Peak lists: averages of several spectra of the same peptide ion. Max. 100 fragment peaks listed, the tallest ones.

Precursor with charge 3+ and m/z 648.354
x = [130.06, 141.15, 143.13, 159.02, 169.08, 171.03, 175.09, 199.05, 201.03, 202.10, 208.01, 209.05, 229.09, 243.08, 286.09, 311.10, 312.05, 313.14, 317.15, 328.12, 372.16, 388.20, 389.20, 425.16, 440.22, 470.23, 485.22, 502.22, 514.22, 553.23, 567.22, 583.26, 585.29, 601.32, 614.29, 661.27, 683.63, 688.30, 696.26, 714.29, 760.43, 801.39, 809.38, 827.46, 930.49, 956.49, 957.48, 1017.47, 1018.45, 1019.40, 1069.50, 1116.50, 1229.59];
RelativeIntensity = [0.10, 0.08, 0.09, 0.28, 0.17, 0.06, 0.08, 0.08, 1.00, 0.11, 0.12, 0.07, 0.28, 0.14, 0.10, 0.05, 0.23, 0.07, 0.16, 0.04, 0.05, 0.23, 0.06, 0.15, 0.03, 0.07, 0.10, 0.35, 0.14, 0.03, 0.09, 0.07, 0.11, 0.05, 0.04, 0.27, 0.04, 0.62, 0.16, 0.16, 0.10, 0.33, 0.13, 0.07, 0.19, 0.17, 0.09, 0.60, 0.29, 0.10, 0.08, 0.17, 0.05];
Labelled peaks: 317.15 = y3, 388.20 = y4, 502.22 = y5, 688.30 = y6, 801.39 = y7, 930.49 = y8, 1017.47 = y9, 1116.50 = y10, 1229.59 = y11, 229.09 = b2, 514.22 = b5, 585.29 = b6, 714.29 = b7, 827.46 = b8, 130.06 = y1-17, 243.08 = y2-17, 485.22 = y5-17, 312.05 = b3-18, 425.16 = b4-18, 567.22 = b6-18, 696.26 = b7-18, 809.38 = b8-18, 201.03 = a2, 159.02 = immonium W, 389.20 = y4 iso1, 1018.45 = y9 iso1
Putative peptide: DLTLAAELVSELWNAGIK
Probability: 99%
Molecular formula: C88H143N21O28; Calculated mass: 1942.0411 Da; Intensity explained: 73%; Bonds covered: 12 of 17; Order taken from the database: D1-L2, T3-A5, G16-K18

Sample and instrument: Sample origin: Zea mays. For these spectra the fragmentation method was HCD. Low-resolution MS/MS; allow 0.5 m/z on fragment masses.